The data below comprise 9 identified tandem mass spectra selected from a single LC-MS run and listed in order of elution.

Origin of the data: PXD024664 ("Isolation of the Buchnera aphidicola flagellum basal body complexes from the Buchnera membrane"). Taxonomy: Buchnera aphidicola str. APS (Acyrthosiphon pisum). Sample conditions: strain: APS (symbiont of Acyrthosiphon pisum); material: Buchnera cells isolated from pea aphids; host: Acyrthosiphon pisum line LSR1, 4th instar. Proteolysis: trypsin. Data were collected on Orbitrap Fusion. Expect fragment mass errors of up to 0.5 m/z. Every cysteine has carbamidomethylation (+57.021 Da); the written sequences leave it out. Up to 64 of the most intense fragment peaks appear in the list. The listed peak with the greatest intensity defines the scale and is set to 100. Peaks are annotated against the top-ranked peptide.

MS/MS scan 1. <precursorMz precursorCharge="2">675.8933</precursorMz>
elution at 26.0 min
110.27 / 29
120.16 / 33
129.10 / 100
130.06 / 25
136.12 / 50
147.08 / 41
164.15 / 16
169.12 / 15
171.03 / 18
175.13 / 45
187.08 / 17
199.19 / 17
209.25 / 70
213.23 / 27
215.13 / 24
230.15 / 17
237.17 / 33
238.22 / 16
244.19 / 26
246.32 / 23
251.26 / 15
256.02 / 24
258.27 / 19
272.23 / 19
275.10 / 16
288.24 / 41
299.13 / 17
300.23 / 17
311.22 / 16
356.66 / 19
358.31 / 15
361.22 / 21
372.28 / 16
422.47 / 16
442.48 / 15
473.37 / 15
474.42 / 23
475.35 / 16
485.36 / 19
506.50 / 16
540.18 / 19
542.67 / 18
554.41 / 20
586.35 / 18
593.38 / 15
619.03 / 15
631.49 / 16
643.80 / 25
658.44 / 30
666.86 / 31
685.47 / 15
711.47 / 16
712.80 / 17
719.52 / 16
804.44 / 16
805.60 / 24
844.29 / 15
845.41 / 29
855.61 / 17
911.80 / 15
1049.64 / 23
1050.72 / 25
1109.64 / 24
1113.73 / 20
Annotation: imm F (120.16) | y1-18 (129.10) | imm Y (136.12) | y1 (147.08) | y2 (275.10) | y3 (422.47) | precursor-18^2 (666.86) | y6 or b6 (719.52) | y9 (1109.64)
Best hit: KIIYNSPIFQK, secure, 98%

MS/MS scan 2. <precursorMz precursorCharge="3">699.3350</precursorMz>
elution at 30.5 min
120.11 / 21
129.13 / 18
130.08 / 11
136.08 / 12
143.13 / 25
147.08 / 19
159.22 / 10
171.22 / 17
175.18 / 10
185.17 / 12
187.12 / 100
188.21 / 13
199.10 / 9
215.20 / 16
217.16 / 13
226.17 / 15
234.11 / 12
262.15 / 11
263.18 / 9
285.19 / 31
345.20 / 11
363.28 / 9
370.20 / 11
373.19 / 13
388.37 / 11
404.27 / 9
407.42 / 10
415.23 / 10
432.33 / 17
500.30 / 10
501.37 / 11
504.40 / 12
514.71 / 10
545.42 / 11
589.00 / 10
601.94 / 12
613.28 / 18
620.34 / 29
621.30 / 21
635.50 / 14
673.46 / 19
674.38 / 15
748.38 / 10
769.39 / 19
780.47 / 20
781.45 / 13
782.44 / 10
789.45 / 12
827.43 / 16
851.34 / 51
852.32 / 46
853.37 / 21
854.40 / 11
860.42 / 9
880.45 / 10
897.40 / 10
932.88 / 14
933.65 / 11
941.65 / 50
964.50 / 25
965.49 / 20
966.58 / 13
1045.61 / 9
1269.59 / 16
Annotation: imm F (120.11) | y1-18 (129.13) | imm Y (136.08) | y1 (147.08) | a2 (187.12) | b2 (215.20) | y3 (407.42) | y8-18^2 or y4-18 (504.40) | y10^2 (635.50) | y6 (769.39) | b7 (827.43) | y7-17 (880.45) | y7 (897.40) | y15^2 (941.65) | y10 (1269.59)
Best hit: TIYSHPQPFQQCSDFIK, secure, 99%

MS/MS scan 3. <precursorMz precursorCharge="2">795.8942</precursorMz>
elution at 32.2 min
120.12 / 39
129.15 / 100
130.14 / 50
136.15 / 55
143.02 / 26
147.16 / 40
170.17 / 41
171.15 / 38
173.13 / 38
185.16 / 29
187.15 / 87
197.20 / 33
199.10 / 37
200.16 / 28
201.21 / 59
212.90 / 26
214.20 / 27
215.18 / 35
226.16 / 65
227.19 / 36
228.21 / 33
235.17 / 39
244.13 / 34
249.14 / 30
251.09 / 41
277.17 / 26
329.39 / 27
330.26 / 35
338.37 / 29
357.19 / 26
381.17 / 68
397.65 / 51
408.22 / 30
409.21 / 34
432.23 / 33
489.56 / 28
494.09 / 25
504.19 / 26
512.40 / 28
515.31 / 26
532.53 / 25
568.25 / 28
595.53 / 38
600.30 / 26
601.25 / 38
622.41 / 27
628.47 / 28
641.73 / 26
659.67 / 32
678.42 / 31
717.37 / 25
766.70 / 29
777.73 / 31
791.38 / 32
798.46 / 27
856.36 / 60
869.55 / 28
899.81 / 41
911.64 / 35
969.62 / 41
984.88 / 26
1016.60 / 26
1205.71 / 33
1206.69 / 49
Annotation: y1-18 (129.15) | imm Y (136.15) | y1 (147.16) | a2 (187.15) | b2-18 (197.20) | b2 (215.18) | b3 (330.26) | y3 (381.17) | y4 (512.40) | b5 (622.41) | b6-18 (717.37) | y8 (856.36) | y9 (969.62)
Best hit: TIDYEIGSSIMPHK, secure, 98%

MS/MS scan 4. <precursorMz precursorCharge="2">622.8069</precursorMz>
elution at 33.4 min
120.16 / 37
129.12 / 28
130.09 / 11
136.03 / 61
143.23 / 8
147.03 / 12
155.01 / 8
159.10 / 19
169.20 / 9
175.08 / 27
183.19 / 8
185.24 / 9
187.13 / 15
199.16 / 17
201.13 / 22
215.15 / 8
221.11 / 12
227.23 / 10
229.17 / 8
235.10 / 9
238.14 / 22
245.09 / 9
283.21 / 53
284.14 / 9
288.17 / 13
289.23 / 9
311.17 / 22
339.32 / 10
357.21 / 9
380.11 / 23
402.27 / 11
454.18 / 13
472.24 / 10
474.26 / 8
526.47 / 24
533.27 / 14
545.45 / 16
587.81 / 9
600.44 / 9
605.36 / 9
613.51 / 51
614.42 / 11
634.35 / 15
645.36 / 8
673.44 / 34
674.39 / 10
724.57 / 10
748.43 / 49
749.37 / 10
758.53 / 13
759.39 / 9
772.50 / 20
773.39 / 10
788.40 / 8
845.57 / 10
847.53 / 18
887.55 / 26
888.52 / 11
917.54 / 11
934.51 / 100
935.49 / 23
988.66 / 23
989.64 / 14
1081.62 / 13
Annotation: imm F (120.16) | y1 (175.08) | a2 (283.21) | y2 (289.23) | b2 (311.17) | b3-18 (380.11) | y3 (402.27) | y4 (533.27) | precursor-18^2 (613.51) | y5 (634.35) | y6 (748.43) | y6 13C (749.37) | y7 (847.53) | y8 (934.51) | y8 13C (935.49) | y9 (1081.62)
Best hit: YFSVNTMINR, secure, 99%

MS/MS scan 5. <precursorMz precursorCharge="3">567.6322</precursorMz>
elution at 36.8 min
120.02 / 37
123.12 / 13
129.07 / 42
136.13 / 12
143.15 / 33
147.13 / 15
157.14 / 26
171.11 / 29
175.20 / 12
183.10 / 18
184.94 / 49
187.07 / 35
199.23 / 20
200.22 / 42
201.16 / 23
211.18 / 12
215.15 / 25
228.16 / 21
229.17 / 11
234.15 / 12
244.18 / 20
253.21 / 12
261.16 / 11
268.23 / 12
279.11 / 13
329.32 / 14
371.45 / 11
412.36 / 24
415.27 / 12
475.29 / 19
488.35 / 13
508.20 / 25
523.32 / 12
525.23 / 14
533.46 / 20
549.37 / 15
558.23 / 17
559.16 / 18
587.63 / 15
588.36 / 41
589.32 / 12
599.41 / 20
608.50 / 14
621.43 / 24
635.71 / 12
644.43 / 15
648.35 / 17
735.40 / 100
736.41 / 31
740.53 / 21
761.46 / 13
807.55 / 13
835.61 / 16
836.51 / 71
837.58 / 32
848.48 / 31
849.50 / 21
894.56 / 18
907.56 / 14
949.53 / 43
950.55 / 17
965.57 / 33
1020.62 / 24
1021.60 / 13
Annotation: y1-18 (129.07) | y1 (147.13) | a2 (200.22) | b2-17 (211.18) | b2 (228.16) | y2 (234.15) | b3 (329.32) | y5 (533.46) | y6 (648.35) | y7 (735.40) | y7 13C (736.41) | b7 (740.53) | y8 (848.48) | y8 13C (849.50)
Best hit: NLTPSLNILSDNNASK, secure, 99%

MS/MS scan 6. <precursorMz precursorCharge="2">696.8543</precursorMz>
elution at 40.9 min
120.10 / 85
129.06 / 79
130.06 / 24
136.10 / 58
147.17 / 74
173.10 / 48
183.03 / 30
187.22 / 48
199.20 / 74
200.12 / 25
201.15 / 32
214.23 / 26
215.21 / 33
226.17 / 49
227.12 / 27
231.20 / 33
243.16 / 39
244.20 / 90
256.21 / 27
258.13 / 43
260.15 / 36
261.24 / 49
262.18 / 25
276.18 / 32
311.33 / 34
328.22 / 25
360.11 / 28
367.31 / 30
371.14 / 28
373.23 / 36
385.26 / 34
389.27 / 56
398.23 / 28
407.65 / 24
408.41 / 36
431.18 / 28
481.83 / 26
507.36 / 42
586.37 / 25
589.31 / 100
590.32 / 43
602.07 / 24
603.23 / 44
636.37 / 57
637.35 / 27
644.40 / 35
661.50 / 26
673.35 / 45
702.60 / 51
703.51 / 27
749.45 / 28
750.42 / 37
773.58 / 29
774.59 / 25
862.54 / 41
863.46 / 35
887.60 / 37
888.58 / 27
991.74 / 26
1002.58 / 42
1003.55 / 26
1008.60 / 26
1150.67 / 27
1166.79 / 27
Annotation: imm F (120.10) | y1-18 (129.06) | y1 (147.17) | b2-18 (226.17) | b2 (244.20) | y2 (276.18) | b3-18 (373.23) | y3 (389.27) | y5 (589.31) | y5 13C (590.32) | b5-17 (603.23) | b6-18 (673.35) | y6 (702.60) | y6 13C (703.51) | y7 (773.58) | y8 (887.60) | y9 (1002.58) | y9 13C (1003.55)
Best hit: ENFDNAISILEK, secure, 99%

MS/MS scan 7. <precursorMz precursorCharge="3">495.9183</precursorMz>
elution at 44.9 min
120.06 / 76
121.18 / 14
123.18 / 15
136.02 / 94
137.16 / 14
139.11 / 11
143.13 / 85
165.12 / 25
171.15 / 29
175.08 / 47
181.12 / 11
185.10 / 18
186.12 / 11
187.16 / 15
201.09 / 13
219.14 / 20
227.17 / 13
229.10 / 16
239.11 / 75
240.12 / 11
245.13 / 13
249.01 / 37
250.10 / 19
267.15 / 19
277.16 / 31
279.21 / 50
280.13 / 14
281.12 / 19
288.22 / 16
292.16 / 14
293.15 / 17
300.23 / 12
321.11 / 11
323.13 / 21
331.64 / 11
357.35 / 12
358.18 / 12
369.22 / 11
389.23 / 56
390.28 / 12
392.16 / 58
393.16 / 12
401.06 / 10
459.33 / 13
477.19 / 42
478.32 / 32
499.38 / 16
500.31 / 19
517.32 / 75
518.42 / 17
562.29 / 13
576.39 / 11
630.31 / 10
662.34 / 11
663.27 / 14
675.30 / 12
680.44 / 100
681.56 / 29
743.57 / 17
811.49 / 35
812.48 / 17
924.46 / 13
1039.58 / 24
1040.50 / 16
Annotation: imm F (120.06) | imm Y (136.02) | a2 (143.13) | b2 (171.15) | y1 (175.08) | y2 (288.22) | b3-18 (300.23) | y3 (389.23) | y3 13C (390.28) | y4-17 (500.31) | y4 (517.32) | y4 13C (518.42) | b5 (562.29) | b6 (675.30) | y5 (680.44) | y5 13C (681.56) | y6 (811.49) | y6 13C (812.48) | y7 (924.46) | y8 (1039.58) | y8 13C (1040.50)
Best hit: AVFEDLMYQTIR, secure, 99%

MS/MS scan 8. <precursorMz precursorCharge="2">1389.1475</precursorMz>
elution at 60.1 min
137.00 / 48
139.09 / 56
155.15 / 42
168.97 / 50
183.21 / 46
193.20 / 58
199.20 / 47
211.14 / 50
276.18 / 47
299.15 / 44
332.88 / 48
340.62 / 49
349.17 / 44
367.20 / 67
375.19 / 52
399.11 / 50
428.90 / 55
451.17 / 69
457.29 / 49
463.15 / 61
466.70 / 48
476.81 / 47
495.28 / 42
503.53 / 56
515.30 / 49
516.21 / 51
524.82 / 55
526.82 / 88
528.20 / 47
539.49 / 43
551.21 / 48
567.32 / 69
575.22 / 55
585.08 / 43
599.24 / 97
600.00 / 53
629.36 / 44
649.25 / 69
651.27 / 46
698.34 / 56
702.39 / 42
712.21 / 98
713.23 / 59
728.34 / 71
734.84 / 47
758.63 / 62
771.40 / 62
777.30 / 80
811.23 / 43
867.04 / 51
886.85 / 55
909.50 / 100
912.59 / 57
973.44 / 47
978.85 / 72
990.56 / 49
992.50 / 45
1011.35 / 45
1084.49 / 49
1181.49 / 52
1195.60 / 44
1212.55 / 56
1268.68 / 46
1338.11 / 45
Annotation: y2 (276.18) | b4 (463.15) | y4 (599.24) | b6 (649.25) | y5 (712.21) | y5 13C (713.23) | b7 (777.30) | b9-18 (973.44) | y9 (1084.49) | y10 (1212.55)
Best hit: SDLM[+15.9949]GEQTILCGMLQTASLLCYEK, probable, 90%

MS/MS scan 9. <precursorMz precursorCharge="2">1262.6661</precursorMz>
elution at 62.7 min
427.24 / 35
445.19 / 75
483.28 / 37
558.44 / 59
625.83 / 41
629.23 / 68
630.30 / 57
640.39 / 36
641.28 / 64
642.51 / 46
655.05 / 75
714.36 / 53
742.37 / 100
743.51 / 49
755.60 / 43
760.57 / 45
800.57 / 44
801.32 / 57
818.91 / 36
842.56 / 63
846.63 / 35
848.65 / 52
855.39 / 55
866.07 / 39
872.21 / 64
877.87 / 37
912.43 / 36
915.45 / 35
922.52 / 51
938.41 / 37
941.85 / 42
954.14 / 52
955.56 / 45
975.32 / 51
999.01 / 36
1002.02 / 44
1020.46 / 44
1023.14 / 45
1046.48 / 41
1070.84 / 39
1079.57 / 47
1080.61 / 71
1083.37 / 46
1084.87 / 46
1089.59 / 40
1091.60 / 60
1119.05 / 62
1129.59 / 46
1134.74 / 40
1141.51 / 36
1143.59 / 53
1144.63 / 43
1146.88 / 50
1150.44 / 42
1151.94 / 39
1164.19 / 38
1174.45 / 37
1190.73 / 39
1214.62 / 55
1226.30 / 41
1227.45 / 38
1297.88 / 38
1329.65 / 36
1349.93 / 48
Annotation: b4 (445.19) | y5 (641.28) | b7 (742.37) | b7 13C (743.51) | b8 (855.39) | y8 (1046.48) | y9 (1143.59) | y9 13C (1144.63) | y10 (1214.62)
Best hit: SDIEIIAINDLLAPEYIAYM[+15.9949]LK, probable, 90%